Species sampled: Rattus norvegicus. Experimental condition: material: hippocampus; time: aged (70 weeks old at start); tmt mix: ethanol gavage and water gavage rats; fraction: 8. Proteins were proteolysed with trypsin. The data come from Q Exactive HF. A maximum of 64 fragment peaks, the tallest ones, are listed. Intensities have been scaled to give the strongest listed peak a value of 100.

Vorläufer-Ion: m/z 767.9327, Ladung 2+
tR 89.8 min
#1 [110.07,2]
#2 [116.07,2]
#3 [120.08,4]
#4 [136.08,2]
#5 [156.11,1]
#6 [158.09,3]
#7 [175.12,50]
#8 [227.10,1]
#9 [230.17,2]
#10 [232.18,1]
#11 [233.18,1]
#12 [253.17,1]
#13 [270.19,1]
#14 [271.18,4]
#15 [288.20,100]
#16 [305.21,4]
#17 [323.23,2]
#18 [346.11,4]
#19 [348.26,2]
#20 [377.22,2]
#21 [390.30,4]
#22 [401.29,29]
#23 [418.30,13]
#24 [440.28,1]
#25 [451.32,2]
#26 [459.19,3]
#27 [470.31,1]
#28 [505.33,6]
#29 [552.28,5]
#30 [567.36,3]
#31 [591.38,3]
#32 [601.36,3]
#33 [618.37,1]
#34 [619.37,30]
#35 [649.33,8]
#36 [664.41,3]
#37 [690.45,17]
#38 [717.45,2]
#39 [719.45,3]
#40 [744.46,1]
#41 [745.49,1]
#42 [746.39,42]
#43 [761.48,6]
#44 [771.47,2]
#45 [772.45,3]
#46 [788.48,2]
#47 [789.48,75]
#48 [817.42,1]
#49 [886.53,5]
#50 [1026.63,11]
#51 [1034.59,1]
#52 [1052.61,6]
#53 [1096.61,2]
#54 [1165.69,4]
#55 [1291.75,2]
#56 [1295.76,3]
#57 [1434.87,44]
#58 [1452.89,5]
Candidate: (+304.21)-LSNVAPPC(+47.98)ILR
Chance of being right: 0.90
Modifications: a TMTpro tag on the N-terminus and trioxidation on C8
Chemical formula: C60[13C]7H116N16[15N]2O20S
Monoisotopic mass: 1533.8510 Da
Precursor mass error: -0.1 ppm
Backbone bonds with an ion: 10 of 10
From protein: Microtubule-associated protein RP/EB family member 3 (Mapre3, Q5XIT1)
Taxon: Rattus norvegicus
Precursor neutral mass: 1533.851 Da
Peak assignments: 158.09 y1-NH3; 175.12 y1; 270.19 y2-H2O; 271.18 y2-NH3; 288.20 y2; 305.21 cleaved tag; 346.11 PPC(+47.98) internal; 390.30 a1; 401.29 y3; 418.30 b1; 459.19 PPC(+47.98)I internal; 505.33 b2; 552.28 y4; 591.38 a3; 601.36 b3-H2O; 619.37 b3; 649.33 y5; 746.39 y6; 761.48 a5; 771.47 b5-H2O; 772.45 b5-NH3; 789.48 b5; 817.42 y7; 886.53 b6